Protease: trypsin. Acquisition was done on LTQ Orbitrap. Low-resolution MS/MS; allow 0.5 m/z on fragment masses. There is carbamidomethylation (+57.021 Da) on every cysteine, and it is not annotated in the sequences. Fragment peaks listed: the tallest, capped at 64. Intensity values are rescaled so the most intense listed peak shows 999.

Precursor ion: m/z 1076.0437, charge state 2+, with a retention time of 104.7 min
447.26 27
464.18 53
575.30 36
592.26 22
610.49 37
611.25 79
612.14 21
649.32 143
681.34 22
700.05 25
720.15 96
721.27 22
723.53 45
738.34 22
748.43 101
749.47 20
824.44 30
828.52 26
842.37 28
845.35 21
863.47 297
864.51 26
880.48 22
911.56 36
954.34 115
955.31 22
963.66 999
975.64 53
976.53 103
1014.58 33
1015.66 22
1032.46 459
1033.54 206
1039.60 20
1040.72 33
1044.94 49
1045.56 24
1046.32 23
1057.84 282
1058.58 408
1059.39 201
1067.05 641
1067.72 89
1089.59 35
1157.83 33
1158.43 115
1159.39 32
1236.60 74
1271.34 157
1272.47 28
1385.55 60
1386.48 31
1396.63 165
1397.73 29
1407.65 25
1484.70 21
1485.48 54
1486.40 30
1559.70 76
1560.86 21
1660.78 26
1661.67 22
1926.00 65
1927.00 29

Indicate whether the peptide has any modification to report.
Modifications to report: none.

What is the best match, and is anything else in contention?
QPPPATYCFLIDVSQSSIK (prob. 0.99)

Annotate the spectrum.
575.30 is b6-NH3, 592.26 is b6, 649.32 is y6, 738.34 is b7-NH3, 748.43 is y7, 749.47 is y7 iso1, 845.35 is y8-H2O, 863.47 is y8, 864.51 is y8 iso1, 954.34 is y17-H2O^2, 963.66 is y17^2, 976.53 is y9, 1045.56 is b9-NH3, 1067.05 is precursor-H2O^2, 1067.72 is precursor-NH3^2, 1089.59 is y10, 1158.43 is b10-NH3, 1159.39 is b10-NH3 iso1, 1236.60 is y11, 1385.55 is b12-H2O, 1386.48 is b12-H2O iso1, 1396.63 is y12, 1397.73 is y12 iso1, 1484.70 is b13-H2O, 1559.70 is y13, 1560.86 is y13 iso1, 1660.78 is y14, 1661.67 is y14 iso1, 1926.00 is y17, 1927.00 is y17 iso1